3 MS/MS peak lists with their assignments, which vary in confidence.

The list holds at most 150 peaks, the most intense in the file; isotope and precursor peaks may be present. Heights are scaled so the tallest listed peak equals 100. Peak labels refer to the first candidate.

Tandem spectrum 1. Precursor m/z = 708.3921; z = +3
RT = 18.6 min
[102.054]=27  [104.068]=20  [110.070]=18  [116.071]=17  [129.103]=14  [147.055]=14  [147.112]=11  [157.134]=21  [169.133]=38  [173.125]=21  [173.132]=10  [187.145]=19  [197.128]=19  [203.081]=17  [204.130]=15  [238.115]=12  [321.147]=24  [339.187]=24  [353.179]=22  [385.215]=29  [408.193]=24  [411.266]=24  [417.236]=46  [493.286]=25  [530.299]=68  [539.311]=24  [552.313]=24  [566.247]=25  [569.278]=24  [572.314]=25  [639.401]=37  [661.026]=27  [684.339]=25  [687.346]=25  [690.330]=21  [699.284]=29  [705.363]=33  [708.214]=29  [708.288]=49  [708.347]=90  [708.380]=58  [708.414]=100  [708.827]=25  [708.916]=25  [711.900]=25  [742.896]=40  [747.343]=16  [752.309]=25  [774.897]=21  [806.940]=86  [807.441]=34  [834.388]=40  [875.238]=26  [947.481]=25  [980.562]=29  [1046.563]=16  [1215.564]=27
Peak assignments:
129.10,y1-18
147.11,y1
353.18,y6^2
408.19,y3
530.30,b11-18^2
539.31,b11^2
572.31,y10^2
687.35,y6-18
705.36,y6
742.90,y13^2
947.48,y8
980.56,b10
1046.56,y9
Matches:
1) KAAPASIPPFPVLEPVTSC[+71.0371]K: 40%
2) anything else: 60%
Precursor neutral mass: 2122.154 Da

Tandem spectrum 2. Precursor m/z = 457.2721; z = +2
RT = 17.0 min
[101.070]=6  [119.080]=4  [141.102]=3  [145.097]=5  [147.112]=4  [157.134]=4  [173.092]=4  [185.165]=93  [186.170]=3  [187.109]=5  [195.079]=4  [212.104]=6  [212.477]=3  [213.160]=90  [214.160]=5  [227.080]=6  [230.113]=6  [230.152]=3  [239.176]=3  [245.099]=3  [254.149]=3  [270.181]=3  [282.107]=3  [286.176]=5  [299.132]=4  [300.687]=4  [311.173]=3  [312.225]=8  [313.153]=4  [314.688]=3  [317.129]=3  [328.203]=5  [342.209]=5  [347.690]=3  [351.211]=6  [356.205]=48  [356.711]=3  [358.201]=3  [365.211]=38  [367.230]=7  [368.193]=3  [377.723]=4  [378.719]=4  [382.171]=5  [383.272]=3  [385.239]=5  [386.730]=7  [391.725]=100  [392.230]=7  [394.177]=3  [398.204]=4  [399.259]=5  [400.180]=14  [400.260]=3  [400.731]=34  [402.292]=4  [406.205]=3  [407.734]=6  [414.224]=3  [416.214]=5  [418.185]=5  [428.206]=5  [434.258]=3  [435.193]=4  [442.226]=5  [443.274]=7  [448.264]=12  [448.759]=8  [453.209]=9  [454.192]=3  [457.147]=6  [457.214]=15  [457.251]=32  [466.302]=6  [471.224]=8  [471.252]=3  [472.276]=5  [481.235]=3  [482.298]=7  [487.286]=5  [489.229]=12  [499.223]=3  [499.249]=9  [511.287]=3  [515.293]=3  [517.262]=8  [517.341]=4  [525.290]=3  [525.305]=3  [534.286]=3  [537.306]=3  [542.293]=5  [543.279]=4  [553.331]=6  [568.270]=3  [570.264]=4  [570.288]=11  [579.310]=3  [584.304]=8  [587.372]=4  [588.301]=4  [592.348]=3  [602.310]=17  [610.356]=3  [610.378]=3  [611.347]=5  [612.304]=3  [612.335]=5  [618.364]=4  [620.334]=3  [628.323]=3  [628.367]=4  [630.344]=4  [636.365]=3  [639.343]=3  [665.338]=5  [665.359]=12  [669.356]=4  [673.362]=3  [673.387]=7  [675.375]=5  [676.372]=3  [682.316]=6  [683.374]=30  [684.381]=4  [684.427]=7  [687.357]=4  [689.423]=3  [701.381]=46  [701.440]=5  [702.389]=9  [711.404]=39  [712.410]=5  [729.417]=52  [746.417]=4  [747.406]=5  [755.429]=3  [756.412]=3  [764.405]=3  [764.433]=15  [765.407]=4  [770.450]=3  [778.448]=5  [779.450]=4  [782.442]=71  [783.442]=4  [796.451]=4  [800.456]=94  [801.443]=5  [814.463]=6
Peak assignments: -
Matches: none found
Precursor neutral mass: 912.530 Da

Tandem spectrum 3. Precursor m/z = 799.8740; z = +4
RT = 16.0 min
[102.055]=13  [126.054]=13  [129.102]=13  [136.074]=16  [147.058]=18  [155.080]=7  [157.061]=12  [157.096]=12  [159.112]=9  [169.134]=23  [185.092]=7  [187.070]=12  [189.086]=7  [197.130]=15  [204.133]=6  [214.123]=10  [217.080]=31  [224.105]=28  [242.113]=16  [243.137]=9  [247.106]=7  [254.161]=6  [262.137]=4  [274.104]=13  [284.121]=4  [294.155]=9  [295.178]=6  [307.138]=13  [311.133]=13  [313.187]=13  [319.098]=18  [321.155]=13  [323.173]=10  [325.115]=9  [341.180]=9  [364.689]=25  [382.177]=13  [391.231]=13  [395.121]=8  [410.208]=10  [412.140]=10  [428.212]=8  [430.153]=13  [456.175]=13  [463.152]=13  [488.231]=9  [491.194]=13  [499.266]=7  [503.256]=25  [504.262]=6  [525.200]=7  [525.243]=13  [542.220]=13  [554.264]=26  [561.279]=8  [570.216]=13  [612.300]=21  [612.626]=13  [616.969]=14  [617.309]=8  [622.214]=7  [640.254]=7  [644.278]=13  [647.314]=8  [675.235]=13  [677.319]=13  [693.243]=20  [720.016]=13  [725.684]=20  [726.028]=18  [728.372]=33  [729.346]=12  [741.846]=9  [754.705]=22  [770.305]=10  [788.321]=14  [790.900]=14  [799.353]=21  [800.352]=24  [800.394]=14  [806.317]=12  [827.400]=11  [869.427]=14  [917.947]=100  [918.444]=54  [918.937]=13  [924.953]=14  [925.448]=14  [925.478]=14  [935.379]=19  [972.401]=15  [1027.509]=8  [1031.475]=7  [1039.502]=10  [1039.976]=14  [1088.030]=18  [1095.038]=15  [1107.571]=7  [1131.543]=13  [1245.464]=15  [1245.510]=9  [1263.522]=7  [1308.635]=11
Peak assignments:
102.06,immonium E
129.10,y1-18
189.09,a2
204.13,y2
217.08,b2
224.11,internal-SPG-18
242.11,internal-SPG
274.10,b3
341.18,internal-PGSV
364.69,y7^2
430.15,b5-18
503.26,y5
504.26,y5 isotope
525.24,internal-PQGNQ
612.30,y18^3
622.21,b6
675.24,b7-18
693.24,b7
725.68,y22^3
728.37,y7
754.71,y23^3
788.32,b8-18
869.43,y17^2
917.95,y18^2
918.44,y18^2 isotope
918.94,y18^2 2nd isotope
935.38,b9
1027.51,y10
1039.50,y21^2
1088.03,y22^2
1131.54,y23^2
1245.51,b13-18
1263.52,b13
1308.64,y13
Matches:
1) SEGSSC[+71.0371]ALESPGSVPVGIC[+57.0215]HGSLGEPQGNQGK: 40%
2) anything else: 60%
Precursor neutral mass: 3195.467 Da

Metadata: Enzyme used for proteolysis: trypsin. How were the ions fragmented? By HCD.